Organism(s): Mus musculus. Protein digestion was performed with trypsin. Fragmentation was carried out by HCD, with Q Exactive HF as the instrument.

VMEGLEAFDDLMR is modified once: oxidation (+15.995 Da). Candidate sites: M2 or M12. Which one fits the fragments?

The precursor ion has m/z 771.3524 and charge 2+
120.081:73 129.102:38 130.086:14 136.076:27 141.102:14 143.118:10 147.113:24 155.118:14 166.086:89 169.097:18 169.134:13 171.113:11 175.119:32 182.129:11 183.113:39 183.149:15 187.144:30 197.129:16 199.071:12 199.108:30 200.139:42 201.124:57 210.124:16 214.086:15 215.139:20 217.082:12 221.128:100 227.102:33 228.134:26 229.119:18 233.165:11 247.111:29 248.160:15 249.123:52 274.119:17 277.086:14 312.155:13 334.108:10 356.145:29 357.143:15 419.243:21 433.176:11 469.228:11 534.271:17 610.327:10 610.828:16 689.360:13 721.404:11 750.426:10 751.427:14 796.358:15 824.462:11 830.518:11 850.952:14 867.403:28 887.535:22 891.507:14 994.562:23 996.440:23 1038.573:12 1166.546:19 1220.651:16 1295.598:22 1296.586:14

M2, not M12, is consistent with b2 at 247.111, y7 at 867.403 and y8 at 996.440. M2 is the modified position, so the peptide reads VM[Oxidation]EGLEAFDDLMR.

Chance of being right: 0.99
Fragment matches:
- imm(F), 120.081
- y1, 175.119
- b2-CH4SO, 183.113
- b2, 247.111
- b3-CH4SO, 312.155
- int(M[Oxidation]EG), 334.108
- y3, 419.243
- b4, 433.176
- y4, 534.271
- y6, 796.358
- y7, 867.403
- y8, 996.440
- y10, 1166.546
- y11, 1295.598